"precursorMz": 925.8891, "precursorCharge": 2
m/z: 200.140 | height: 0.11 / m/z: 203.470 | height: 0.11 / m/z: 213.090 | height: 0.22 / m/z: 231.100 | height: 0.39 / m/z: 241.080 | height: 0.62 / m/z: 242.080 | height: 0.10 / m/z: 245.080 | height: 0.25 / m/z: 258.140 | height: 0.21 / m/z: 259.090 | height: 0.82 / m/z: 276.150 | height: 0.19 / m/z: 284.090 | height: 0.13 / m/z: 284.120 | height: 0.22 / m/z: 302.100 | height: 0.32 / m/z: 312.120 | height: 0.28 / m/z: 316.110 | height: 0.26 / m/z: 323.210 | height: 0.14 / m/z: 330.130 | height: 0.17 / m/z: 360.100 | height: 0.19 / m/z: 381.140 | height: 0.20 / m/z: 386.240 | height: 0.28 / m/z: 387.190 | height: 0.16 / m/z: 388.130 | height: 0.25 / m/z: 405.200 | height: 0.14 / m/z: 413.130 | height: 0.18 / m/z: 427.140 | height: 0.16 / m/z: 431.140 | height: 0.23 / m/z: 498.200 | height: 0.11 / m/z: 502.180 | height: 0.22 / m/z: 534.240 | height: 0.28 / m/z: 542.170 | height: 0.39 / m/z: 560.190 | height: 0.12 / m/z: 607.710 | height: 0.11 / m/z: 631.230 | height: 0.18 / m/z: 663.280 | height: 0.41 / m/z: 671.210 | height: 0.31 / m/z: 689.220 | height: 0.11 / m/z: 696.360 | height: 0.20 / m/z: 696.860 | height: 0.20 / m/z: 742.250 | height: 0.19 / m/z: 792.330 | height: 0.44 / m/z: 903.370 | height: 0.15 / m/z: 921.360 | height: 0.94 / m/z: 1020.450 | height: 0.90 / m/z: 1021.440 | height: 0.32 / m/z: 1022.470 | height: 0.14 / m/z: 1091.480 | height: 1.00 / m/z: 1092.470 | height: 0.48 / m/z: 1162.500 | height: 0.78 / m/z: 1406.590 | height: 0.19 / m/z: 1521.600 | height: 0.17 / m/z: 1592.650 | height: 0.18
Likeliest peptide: EEEKNKGDEEEEEEK
Probability correct: 90%
Elemental formula: C73H115N19O37 | Matched intensity: 36% | Backbone bonds with an ion: 8 of 14 | Species: Rattus norvegicus
Peak identities: 231.100 is a2; 241.080 is b2-H2O; 258.140 is y2-H2O; 259.090 is b2; 276.150 is y2; 387.190 is y3-H2O; 388.130 is b3; 405.200 is y3; 431.140 is int. GDEE; 534.240 is y4; 663.280 is y5; 792.330 is y6; 903.370 is y7-H2O; 921.360 is y7; 1592.650 is y13

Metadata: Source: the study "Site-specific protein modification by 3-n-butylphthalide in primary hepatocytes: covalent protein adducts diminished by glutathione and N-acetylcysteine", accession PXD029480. Source organism: Rattus norvegicus. Digestion was done with trypsin. Recorded on Q Exactive HF-X.